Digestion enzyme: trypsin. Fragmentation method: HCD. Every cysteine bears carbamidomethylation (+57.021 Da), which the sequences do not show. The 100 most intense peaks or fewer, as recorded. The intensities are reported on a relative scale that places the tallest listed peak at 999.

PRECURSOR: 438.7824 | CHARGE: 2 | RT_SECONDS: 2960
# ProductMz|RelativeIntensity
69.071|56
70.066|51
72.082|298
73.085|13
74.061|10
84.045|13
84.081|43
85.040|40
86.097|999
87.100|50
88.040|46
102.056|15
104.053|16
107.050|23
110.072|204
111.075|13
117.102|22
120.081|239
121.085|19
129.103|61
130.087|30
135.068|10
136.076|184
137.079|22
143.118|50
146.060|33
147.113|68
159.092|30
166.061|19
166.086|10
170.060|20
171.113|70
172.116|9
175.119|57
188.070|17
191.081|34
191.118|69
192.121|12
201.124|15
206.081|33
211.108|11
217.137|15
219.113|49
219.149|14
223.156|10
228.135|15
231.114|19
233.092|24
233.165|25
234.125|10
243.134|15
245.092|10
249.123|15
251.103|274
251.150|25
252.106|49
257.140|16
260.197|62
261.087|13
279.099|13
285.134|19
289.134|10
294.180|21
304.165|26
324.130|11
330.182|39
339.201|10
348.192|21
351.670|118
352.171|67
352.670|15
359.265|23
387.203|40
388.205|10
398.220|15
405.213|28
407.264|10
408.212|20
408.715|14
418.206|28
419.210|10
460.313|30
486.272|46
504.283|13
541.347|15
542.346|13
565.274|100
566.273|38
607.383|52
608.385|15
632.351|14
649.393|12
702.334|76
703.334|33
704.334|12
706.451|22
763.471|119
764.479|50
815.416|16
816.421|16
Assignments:
m/z 147.11: y(1)
m/z 260.20: y(2)
m/z 359.27: y(3)
m/z 460.31: y(4)
m/z 607.38: y(5)
m/z 706.45: y(6)
m/z 763.47: y(7)
m/z 171.11: b(2)
m/z 129.10: y(1)-18
m/z 130.09: y(1)-17
m/z 143.12: a(2)
m/z 201.12: internal-TV
m/z 231.11: internal-FT-18
m/z 249.12: internal-FT
m/z 304.17: internal-GVF
m/z 330.18: internal-VFT-18
m/z 348.19: internal-VFT
m/z 405.21: internal-GVFT
m/z 72.08: immonium V
m/z 74.06: immonium T
m/z 84.08: immonium K-17
m/z 86.10: immonium L/I
m/z 120.08: immonium F
m/z 73.09: immonium V iso1
m/z 87.10: immonium L/I iso1
m/z 121.09: immonium F iso1
m/z 172.12: b(2) iso1
m/z 608.39: y(5) iso1
m/z 764.48: y(7) iso1
Match: IGVFTVLK
Confidence: 99%
Error: +2.5 ppm | Bond coverage: 7 of 7